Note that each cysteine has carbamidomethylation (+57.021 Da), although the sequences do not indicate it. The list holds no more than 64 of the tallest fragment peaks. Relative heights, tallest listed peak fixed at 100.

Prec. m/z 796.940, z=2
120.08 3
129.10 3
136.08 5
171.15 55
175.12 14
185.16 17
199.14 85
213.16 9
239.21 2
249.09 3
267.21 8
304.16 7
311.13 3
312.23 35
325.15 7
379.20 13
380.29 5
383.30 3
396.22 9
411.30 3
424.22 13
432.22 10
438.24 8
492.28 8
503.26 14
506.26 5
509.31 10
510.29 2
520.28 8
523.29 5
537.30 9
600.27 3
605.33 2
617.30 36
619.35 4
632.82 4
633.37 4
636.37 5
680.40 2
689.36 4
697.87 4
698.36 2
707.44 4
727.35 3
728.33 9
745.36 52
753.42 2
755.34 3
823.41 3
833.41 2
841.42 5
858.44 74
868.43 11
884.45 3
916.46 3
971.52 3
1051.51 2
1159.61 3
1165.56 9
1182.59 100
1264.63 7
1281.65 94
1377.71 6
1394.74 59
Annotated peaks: 1182.59 [y10], 1281.65 [y11], 199.14 [b2], 858.44 [y7], 1394.74 [y12], 171.15 [a2], 745.36 [y6], 617.30 [y5], 312.23 [b3], 185.16 [internal-VL-CO], 503.26 [y4], 175.12 [y1], 424.22 [internal-LVNN(-17.03)], 432.22 [y3], 213.16 [internal-VL], 728.33 [y6-NH3], 1165.56 [y10-NH3], 438.24 [internal-NN(-17.03)IL], 304.16 [y2], 1264.63 [y11-NH3], 325.15 [internal-NN(-17.03)I], 1377.71 [y12-NH3], 841.42 [y7-NH3], 632.82 [y11-NH3++], 689.36 [y12-NH3++], 697.87 [y12++], 727.35 [y6-H2O], 311.13 [internal-VNN(-17.03)], 600.27 [y5-NH3], 383.30 [a4], 411.30 [b4], 971.52 [y8], 1051.51 [y9-NH3], 605.33 [b6-NH3]
Matches:
* VVLVNN(-17.03)ILQNAQER	medium, 70%
* VVLVN(-17.03)NILQNAQER	very low, 5%
* another sequence or form	very low, 25%
Same sequence; the site is what is uncertain.

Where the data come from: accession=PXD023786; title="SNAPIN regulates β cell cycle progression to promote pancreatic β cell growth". Sampled organism(s): Mus musculus. Sample details: strain: Min6; material: pancreatic beta cell line cells; treatment: anti-Flag pull-down; extract: Flag immunoprecipitation eluate. Proteins were digested with trypsin. Fragment spectra were generated by HCD and measured on Orbitrap Fusion Lumos.